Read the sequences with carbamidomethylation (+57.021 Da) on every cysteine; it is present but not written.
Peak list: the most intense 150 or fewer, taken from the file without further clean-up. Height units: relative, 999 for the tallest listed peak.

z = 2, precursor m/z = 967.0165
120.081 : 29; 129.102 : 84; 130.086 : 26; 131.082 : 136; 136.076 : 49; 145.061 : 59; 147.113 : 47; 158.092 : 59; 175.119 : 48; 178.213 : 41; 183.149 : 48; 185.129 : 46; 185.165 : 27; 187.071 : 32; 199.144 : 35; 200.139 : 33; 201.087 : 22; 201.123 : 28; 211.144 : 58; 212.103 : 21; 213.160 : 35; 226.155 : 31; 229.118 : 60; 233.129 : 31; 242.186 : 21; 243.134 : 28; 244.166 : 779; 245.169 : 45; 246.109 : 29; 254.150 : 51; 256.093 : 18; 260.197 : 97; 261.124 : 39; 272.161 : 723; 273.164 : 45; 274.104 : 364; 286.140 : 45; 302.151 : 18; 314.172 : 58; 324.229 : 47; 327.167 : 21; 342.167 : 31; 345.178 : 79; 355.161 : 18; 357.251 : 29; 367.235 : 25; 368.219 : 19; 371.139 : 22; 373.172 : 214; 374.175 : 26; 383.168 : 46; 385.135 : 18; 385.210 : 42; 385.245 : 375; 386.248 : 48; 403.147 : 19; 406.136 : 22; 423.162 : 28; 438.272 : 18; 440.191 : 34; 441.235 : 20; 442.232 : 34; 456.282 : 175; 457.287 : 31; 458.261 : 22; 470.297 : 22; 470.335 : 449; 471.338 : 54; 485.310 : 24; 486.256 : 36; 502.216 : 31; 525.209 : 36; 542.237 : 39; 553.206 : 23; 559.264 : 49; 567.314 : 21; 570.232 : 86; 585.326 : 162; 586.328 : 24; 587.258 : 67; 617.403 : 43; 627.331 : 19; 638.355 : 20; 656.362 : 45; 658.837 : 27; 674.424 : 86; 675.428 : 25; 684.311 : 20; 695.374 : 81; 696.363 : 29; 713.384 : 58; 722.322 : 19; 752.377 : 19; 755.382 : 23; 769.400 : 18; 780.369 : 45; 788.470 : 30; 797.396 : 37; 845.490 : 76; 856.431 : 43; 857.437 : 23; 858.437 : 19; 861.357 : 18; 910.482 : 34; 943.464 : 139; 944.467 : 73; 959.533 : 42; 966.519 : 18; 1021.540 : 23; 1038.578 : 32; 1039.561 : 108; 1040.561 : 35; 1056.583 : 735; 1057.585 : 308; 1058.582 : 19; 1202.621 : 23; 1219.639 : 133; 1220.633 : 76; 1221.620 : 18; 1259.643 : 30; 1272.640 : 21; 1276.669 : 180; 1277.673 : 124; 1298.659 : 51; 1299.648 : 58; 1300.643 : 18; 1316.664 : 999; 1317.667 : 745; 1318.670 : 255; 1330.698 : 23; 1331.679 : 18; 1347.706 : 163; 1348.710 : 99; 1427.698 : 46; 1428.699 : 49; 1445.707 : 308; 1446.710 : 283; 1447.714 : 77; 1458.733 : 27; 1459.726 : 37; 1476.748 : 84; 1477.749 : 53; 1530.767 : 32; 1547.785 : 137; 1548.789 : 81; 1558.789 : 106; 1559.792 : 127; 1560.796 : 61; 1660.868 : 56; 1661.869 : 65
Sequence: no confident match
Observed mass: 1932.018 Da

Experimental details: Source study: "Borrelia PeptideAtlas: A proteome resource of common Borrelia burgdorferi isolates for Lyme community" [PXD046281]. Organism(s): Borreliella burgdorferi. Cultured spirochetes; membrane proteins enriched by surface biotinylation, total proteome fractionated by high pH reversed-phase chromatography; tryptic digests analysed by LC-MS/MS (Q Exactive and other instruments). Experimental condition: run type: fraction series; strain: B31-5A4; extract: total proteome, high pH reversed-phase fractionation; fraction: fraction 7.